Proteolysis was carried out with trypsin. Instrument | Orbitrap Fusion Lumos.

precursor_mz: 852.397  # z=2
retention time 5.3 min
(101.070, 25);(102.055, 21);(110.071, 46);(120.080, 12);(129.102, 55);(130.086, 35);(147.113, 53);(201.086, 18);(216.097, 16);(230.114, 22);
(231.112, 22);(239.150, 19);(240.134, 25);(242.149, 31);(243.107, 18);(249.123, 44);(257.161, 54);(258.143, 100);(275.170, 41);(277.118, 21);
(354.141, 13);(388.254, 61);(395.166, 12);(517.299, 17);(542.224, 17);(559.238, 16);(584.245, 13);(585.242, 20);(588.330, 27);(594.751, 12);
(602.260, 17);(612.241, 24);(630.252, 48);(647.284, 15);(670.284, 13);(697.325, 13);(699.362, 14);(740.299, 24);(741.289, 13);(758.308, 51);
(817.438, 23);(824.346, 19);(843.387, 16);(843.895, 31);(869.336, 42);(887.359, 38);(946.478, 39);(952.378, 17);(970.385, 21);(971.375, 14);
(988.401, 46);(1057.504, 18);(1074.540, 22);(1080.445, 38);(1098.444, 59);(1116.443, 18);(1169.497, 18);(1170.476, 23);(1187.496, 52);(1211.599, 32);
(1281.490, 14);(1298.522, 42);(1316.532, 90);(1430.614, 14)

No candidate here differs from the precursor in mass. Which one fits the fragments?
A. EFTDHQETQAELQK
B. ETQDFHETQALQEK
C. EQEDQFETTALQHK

Best fit: A
Count of matched b and y ions: 17 for A, 10 for B and 2 for C.

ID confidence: firm, 99%
Labelled peaks:
147.11	y1
275.17	y2
388.25	y3
517.30	y4
588.33	y5
817.44	y7
946.48	y8
1074.54	y9
1211.60	y10
277.12	b2
630.25	b5
758.31	b6
887.36	b7
988.40	b8
1116.44	b9
1187.50	b10
1316.53	b11
129.10	y1-H2O
130.09	y1-NH3
257.16	y2-H2O
258.14	y2-NH3
699.36	y6-NH3
1057.50	y9-NH3
612.24	b5-H2O
740.30	b6-H2O
741.29	b6-NH3
869.34	b7-H2O
970.39	b8-H2O
971.38	b8-NH3
1098.44	b9-H2O
1169.50	b10-H2O
1170.48	b10-NH3
585.24	b10-H2O 2+
1298.52	b11-H2O
102.06	a1
249.12	a2
602.26	a5
843.39	precursor-H2O 2+
843.90	precursor-NH3 2+
201.09	int AE
230.11	int TQ
242.15	int LQ
354.14	int TDH
395.17	int HQE
101.07	Q immonium
110.07	H immonium
120.08	F immonium